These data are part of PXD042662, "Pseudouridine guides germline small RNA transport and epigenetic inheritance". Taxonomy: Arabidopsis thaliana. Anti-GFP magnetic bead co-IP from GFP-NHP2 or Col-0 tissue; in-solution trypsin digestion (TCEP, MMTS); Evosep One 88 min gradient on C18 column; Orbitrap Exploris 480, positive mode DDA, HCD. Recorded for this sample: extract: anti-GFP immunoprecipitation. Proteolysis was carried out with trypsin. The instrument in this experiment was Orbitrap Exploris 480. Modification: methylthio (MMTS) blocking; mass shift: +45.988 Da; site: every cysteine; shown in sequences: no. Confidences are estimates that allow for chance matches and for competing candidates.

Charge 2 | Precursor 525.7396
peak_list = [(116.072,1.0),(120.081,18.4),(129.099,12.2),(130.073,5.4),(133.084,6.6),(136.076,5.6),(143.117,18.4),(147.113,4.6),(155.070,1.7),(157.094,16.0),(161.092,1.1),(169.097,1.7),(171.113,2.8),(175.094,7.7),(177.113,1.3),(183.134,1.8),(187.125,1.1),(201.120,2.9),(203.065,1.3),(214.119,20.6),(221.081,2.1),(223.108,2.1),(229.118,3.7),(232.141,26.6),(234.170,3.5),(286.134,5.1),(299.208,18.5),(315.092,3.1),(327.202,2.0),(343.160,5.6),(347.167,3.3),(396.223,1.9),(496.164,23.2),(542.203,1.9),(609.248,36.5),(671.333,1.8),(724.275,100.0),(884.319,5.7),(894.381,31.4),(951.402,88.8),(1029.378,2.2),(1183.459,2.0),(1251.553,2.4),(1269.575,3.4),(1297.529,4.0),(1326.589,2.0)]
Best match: VGGIDLCDGR
Confidence: low
Close rivals: VGGLDLCDGR, low
Mass alone cannot separate the I and L versions.
Fragment ions for the first candidate: y6 = 724.275, y9 = 951.402, y5 = 609.248, y8 = 894.381, y2 = 232.141, y4 = 496.164, b3 = 214.119, a4 = 299.208, int. GI-CO = 143.117, int. GGID = 343.160, int. ID = 229.118, y3 = 347.167, int. GI = 171.113, b4 = 327.202